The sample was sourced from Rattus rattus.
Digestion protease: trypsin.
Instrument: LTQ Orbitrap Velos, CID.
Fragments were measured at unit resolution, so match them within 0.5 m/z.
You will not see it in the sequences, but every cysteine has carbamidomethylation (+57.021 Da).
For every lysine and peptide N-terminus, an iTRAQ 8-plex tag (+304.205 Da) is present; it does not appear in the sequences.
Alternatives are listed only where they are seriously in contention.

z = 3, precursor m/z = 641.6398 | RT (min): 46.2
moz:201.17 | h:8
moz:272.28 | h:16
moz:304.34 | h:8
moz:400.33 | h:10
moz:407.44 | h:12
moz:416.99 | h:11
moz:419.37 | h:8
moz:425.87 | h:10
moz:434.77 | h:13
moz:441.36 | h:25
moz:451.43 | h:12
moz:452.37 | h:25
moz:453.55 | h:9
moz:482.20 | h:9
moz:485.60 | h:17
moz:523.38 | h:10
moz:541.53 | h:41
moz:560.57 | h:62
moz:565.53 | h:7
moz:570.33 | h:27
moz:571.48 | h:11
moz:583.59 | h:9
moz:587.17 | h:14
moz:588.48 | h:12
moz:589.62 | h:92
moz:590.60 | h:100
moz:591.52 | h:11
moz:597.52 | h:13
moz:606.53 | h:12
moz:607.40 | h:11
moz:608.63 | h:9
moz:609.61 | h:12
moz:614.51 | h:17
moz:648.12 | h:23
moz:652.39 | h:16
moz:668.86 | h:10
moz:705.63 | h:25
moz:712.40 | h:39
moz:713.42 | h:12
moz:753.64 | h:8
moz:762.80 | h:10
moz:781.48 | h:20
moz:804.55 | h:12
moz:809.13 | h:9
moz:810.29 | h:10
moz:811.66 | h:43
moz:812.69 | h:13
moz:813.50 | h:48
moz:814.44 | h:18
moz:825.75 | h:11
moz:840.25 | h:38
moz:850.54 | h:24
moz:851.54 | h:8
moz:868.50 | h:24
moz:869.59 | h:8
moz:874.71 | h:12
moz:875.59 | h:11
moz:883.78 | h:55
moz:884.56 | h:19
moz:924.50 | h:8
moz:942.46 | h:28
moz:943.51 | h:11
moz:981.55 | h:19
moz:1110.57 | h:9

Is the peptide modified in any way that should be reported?
Yep: oxidation on M1.

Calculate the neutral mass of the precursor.
The calculation (m/z − 1.00728) × 3 returns 1921.898 Da.

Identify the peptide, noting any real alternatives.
{"M[+15.9949]AEESLETAAEHER": "confident, 99%"}

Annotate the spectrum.
y_7 813.50 | y_6 712.40 | y_8 942.46 | y_4 570.33 | y_3 441.36 | b_1 452.37 | b_5 868.50 | b_4 781.48 | b_6 981.55 | y_7 iso1 814.44 | b_3 652.39 | b_8-H2O²⁺ 597.52 | b_8²⁺ 606.53 | y_7²⁺ 407.44 | y_6 iso1 713.42 | y_4 iso1 571.48 | y_8 iso1 943.51 | b_2 523.38 | b_1 iso1 453.55 | b_7 1110.57 | y_8-H2O 924.50 | b_5 iso1 869.59 | y_2 304.34

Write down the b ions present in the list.
b1, b2, b3, b4, b5, b6, b7 and b8.